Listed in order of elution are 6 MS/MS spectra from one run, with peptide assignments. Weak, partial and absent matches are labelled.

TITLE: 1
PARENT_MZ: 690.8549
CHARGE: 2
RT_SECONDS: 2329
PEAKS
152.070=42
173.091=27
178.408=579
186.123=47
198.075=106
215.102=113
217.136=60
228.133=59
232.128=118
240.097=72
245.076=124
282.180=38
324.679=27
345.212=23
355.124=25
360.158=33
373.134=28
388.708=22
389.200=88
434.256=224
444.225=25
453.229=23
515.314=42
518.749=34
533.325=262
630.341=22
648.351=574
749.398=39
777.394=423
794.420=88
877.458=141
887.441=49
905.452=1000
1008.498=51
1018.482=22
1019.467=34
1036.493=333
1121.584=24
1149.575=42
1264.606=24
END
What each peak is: y2 +NV at 232.128 | y3 +L at 345.212 | b1 +(tmtpro)-E at 434.256 | b2 +V at 533.325 | b3 +D at 648.351 | b4 +E at 777.394 | b5 +Q at 905.452 | b6 +M at 1036.493 | b7 +L at 1149.575 | y2-NH3 at 215.102 | b2-H2O at 515.314 | b3-H2O at 630.341 | b5-H2O at 887.441 | b6-H2O at 1018.482 | b6-NH3 at 1019.467 | a4 at 749.398 | a5 at 877.458 | a6 at 1008.498 | a7 at 1121.584 | int LN at 228.133 | int DE at 245.076 | int DEQ-H2O at 355.124 | int DEQ at 373.134
Best hit: (tmtpro)-EVDEQMLNV
Confidence: 99%
Mods: a TMTpro tag on the N-terminus
Stretches of unproven order: N8-V9

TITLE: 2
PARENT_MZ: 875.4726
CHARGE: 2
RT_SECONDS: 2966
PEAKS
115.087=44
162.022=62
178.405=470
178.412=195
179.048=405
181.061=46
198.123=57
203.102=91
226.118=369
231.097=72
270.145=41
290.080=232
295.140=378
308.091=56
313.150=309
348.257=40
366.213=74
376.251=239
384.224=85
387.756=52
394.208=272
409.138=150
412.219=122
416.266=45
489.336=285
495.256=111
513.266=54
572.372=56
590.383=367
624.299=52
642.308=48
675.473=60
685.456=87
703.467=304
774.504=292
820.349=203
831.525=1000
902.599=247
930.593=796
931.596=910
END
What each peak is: y1 +C(cam) at 179.048 | y2 +E at 308.091 | y3 +T at 409.138 | y7 at 820.349 | b1 +(tmtpro)-A at 376.251 | b2 +I at 489.336 | b3 +T at 590.383 | b4 +I at 703.467 | b5 +A at 774.504 | b6 +G at 831.525 | b7 +V at 930.593 | y2-H2O at 290.080 | b3-H2O at 572.372 | b4-H2O at 685.456 | a1 at 348.257 | a4 at 675.473 | a7 at 902.599 | int PQ-CO at 198.123 | int TE-CO at 203.102 | int PQ at 226.118 | int TE at 231.097 | int PQS-H2O at 295.140 | int PQS at 313.150 | int VPQS at 412.219 | int PQSVT at 513.266 | int PQSVTE at 642.308 | b7 13C at 931.596
Best hit: (tmtpro)-AITIAGVPQSVTEC(cam)
Confidence: 99%
Mods: a TMTpro tag on the N-terminus and carbamidomethylation on C14
Stretches of unproven order: P8-V11

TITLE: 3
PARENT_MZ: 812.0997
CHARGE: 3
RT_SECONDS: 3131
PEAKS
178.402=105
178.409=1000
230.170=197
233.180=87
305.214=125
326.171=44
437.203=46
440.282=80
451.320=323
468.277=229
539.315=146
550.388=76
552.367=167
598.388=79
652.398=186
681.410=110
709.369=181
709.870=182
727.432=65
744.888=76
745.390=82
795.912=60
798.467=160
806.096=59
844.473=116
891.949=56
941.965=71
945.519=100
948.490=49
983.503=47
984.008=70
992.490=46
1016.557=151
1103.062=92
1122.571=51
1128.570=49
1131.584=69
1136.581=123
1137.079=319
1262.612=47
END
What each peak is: y1 +K(tmtpro) at 451.320 | y2 +V at 550.388 | b3 +(tmtpro)-FLS at 652.398 | prec-NH3^3 at 806.096 | tag ion at 305.214
Best hit: (tmtpro)-FLSPEENVC(cam)NEM(ox)LVK(tmtpro) via the M+1 peak
Confidence: 20%
Runners-up: (tmtpro)-FLSPEEN(deam)VC(cam)NEM(ox)LVK(tmtpro), probability 5%; (tmtpro)-SQHQEDPNNTSLLTNK(tmtpro), probability 5%

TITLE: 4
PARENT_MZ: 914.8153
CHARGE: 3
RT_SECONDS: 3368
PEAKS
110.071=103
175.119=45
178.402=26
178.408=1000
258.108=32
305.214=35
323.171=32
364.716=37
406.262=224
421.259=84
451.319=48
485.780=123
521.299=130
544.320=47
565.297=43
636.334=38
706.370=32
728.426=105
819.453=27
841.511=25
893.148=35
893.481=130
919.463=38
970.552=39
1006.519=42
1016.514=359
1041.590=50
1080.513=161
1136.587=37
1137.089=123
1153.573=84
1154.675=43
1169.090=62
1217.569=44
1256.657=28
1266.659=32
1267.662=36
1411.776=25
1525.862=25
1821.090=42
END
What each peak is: y1 +R at 175.119 | y5 at 544.320 | y9 at 1080.513 | y10 +H at 1217.569 | b1 +(tmtpro)-T at 406.262 | b4 +PPQ at 728.426 | b5 +L at 841.511 | b6 +E at 970.552 | b7 +A at 1041.590 | b8 +L at 1154.675 | b10 +QE at 1411.776 | y8-CH4SO at 919.463 | y9-CH4SO at 1016.514 | y10-CH4SO at 1153.573 | y11-CH4SO at 1266.659 | prec-CH4SO^3 at 893.148 | int EGA at 258.108 | int PPQ at 323.171 | int PPQLE at 565.297 | int PPQLEA at 636.334 | H immonium at 110.071 | tag ion at 305.214 | prec-CH4SO^3 13C at 893.481 | y11-CH4SO 13C at 1267.662
Best hit: (tmtpro)-TPPQLEALQELHPYM(ox)EGAQLR via the M+1 peak
Confidence: 98%
Mods: a TMTpro tag on the N-terminus and oxidation on M15
Stretches of unproven order: P2-Q4, Q9-E10, P13-E16, G17-L20

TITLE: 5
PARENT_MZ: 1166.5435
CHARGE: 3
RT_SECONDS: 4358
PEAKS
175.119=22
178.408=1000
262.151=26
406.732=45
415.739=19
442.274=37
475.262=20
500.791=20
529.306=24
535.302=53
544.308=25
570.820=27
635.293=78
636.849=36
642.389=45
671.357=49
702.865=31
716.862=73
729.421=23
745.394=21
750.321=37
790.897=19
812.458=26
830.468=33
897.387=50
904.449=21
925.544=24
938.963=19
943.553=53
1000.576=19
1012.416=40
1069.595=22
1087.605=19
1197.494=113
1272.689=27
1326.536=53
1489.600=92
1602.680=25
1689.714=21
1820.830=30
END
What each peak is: y1 +R at 175.119 | y2 +S at 262.151 | y4 +NV at 475.262 | y5 +C(cam) at 635.293 | y6 +D at 750.321 | y7 +F at 897.387 | y8 +D at 1012.416 | y10 +GQ at 1197.494 | y11 +E at 1326.536 | y12 +Y at 1489.600 | y13 +L at 1602.680 | y14 +S at 1689.714 | b1 +(tmtpro)-H at 442.274 | b2 +S at 529.306 | b3 +L at 642.389 | b4 +S at 729.421 | b5 +T at 830.468 | b5^2 at 415.739 | b6 +L at 943.553 | b7 +G at 1000.576 | b7^2 at 500.791 | b8 +S at 1087.605 | b8^2 at 544.308 | b10 +AN at 1272.689 | b10^2 at 636.849 | b11^2 +C(cam) at 716.862 | b14^2 +FLD at 904.449 | b5-H2O at 812.458 | b5-H2O^2 at 406.732 | b6-H2O at 925.544 | b8-H2O at 1069.595 | b8-H2O^2 at 535.302 | b9-H2O^2 at 570.820 | b15-H2O^2 at 938.963
Best hit: (tmtpro)-HSLSTLGSANC(cam)FLDSLYEGQDFDC(cam)NVSR via the M+1 peak
Confidence: 99%
Mods: a TMTpro tag on the N-terminus, carbamidomethylation on C11 and carbamidomethylation on C24
Stretches of unproven order: A9-N10, F12-D14, G19-Q20, N25-V26

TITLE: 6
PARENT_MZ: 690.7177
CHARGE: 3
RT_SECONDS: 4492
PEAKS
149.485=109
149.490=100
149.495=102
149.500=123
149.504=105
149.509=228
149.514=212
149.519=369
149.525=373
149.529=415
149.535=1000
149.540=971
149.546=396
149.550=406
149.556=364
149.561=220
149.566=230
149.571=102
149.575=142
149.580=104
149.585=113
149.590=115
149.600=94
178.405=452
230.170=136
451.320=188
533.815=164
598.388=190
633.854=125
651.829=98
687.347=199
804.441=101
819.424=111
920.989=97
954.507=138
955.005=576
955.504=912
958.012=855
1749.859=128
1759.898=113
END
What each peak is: y1 +K(tmtpro) at 451.320 | y2 +F at 598.388 | y8^2 at 633.854 | b4 at 804.441
Best hit: (tmtpro)-QELEAEYLAVFK(tmtpro) plus a sodium ion in place of a proton (+21.982 Da), site not determined
Confidence: 40%

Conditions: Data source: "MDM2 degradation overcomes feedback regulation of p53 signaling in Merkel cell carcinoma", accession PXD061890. The sample under study is from Homo sapiens. Proteins were cut into peptides with trypsin. The mass spectrometer used was Orbitrap Fusion Lumos, with HCD as the fragmentation method.